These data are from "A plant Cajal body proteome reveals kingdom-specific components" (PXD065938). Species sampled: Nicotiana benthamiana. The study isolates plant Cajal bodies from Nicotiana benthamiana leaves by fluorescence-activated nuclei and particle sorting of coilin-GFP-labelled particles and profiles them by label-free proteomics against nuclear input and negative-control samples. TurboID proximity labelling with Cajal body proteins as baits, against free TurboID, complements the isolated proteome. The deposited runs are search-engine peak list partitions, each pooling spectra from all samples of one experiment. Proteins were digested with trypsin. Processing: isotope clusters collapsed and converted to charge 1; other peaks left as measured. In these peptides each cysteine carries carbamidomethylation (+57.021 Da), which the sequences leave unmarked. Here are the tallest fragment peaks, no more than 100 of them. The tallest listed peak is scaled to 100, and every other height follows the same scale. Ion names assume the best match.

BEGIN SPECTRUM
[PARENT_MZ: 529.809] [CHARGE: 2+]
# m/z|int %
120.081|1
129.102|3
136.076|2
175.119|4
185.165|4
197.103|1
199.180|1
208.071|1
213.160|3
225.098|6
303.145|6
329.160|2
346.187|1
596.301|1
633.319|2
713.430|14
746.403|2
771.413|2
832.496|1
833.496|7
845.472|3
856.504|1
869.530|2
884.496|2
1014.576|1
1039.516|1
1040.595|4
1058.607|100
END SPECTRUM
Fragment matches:
136.076  imm Y
175.119  y1
329.160  b2-NH3
346.187  b2
713.430  y7
771.413  b7
856.504  a8
869.530  y8
884.496  b8
1058.607  prec
Assignment: [+26.0157]-YRPGTVALR 80%